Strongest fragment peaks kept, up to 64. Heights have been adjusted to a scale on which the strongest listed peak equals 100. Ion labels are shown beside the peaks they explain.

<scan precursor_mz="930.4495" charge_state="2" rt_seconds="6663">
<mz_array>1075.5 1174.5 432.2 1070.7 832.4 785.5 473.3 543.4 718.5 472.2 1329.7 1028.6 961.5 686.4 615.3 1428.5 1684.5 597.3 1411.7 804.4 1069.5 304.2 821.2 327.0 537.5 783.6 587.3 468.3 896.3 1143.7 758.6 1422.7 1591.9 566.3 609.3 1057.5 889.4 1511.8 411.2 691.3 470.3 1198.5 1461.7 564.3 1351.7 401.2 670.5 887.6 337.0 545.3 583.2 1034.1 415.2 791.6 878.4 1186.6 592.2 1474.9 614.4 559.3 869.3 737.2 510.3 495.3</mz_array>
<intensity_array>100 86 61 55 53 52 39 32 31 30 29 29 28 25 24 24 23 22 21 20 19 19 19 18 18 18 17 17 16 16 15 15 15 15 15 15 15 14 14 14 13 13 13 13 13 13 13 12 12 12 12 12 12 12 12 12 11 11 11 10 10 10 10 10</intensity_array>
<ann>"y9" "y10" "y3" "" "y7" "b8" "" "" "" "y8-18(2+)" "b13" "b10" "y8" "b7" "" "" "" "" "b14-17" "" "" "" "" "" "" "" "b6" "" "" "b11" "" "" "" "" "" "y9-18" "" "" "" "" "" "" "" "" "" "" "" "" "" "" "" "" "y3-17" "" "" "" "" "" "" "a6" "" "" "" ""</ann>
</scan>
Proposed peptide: AVVADMVVNEDGEVEQR (prob. 99%)
Chemical formula: C76H126N22O30S
Error: +6.1 ppm
Source protein: Eukaryotic translation initiation factor eIF2A family protein (CGC20_37435, A0A3S7WUM3)
Residues: 366-382

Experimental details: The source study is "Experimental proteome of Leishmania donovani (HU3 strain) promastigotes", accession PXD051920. Origin (species): Leishmania donovani. Experimental condition: strain: HU3; material: promastigote cells; time: mid-logarithmic growth phase; medium: RPMI with 10% fetal bovine serum and hemin. Proteolysis was carried out with trypsin. The experiment used LTQ Orbitrap Velos as its mass spectrometer. Fragments were measured at unit resolution, so match them within 0.5 m/z.